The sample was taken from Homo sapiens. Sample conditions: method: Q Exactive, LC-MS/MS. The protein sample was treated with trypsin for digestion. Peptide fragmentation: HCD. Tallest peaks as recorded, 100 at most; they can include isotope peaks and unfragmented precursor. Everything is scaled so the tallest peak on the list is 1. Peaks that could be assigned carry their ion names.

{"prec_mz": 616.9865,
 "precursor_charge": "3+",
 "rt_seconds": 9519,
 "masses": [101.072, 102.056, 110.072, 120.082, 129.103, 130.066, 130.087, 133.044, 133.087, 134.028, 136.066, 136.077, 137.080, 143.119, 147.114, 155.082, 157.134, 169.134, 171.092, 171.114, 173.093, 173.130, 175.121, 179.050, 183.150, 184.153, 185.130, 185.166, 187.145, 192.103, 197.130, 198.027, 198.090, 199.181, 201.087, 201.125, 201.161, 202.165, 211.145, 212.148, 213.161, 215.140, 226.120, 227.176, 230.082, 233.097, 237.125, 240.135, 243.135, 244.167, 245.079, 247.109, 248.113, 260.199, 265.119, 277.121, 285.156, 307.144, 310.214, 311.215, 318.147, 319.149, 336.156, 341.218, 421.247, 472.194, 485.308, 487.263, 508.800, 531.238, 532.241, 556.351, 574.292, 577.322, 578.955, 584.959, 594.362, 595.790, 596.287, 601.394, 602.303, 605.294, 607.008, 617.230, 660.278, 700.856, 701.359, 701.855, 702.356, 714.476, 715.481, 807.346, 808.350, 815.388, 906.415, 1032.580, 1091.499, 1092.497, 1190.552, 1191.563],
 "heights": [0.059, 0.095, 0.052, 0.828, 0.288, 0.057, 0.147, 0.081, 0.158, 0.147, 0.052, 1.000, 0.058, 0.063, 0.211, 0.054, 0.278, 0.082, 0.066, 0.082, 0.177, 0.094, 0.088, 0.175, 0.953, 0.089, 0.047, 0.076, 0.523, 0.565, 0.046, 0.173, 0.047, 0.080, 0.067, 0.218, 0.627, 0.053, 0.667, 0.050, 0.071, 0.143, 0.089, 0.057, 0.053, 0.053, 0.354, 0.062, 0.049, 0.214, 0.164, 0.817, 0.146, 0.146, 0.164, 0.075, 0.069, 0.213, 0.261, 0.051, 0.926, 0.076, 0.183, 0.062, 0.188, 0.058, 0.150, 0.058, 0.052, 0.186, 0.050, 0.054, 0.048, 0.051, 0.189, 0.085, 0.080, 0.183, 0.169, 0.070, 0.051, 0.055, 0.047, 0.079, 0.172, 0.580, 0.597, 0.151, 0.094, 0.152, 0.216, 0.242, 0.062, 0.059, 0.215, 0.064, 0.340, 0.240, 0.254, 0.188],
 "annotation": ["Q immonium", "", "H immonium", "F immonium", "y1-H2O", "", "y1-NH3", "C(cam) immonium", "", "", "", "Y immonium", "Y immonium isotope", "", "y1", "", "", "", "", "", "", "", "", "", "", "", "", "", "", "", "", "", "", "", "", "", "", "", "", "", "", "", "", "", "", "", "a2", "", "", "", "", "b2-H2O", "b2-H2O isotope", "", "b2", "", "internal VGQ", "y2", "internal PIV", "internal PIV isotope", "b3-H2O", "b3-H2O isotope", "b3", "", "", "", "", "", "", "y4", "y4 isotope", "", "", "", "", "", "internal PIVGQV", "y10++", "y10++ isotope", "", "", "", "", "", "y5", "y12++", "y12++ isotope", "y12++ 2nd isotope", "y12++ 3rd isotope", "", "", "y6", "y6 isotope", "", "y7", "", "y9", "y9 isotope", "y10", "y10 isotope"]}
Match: YTAIPIVGQVFQ(deam)SHC(cam)K
Match confidence: 0.99
Formula: C84H129N21O24S | Cleavages seen: 11 of 15 | Protein's organism: Homo sapiens | Observed mass: 1847.938 Da | Residues the ladder does not order: Y1-T2, P5-I6, G8-Q9, S13-H14